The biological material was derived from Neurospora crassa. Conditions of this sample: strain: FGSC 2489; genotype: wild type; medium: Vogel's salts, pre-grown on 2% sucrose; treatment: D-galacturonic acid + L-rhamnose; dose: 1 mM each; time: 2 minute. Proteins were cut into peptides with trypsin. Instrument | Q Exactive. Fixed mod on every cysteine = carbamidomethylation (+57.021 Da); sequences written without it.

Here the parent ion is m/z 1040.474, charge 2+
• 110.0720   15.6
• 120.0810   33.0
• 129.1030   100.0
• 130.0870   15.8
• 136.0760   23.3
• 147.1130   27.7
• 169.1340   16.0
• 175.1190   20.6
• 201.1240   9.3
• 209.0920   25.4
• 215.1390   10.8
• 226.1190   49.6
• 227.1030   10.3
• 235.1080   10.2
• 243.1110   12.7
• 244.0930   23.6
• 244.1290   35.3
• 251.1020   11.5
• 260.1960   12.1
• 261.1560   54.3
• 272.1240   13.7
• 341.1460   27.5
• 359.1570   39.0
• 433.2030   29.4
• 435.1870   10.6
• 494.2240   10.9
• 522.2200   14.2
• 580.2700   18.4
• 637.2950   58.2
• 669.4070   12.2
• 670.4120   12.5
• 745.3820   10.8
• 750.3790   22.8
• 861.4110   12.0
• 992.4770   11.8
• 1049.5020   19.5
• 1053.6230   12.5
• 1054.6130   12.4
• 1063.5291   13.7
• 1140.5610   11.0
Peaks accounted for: 147.1130 = y1; 261.1560 = y2; 433.2030 = y4; 580.2700 = y5; 637.2950 = y6; 750.3790 = y7; 992.4770 = y9; 1063.5291 = y10; 244.1290 = b2; 359.1570 = b3; 522.2200 = b4; 129.1030 = y1-H2O; 130.0870 = y1-NH3; 226.1190 = b2-H2O; 227.1030 = b2-NH3; 341.1460 = b3-H2O; 494.2240 = a4; 235.1080 = int. SF; 243.1110 = int. NQ; 251.1020 = int. YS; 120.0810 = imm F; 136.0760 = imm Y
Interpretation: DKDYSFNFANQLGFGDNK 0.99
PTMs: none | Chemical formula: C93H130N24O31 | Matched intensity: 71% | Source protein: Citrate synthase, mitochondrial (cit-1, P34085) | Protein positions: 237-254 | Residues whose order the peaks leave open: D1-K2, S5-F8, N10-Q11, G15-D16